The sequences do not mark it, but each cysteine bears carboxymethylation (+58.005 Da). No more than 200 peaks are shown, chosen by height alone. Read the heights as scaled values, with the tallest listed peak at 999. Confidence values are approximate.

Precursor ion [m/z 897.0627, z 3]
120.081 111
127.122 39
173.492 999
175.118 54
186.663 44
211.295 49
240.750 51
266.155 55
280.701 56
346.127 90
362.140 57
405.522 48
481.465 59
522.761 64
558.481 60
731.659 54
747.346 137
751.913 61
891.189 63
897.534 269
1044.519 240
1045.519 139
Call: TEDVM[+15.9949]FISDNESFNPSLWEEQR
Certainty: low
Measured neutral mass: 2688.166 Da
Peak labels:
120.081 → immonium F
175.118 → y1
346.127 → b3
362.140 → int. DVM[+15.9949]
522.761 → y8^2
747.346 → y5
1044.519 → y8
1045.519 → y8 M+1

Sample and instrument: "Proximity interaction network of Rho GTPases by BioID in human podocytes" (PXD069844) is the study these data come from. Sample: Homo sapiens. The sample: material: immortalized podocytes, streptavidin pulldown. Digested with trypsin. For these measurements the instrument was Orbitrap Fusion.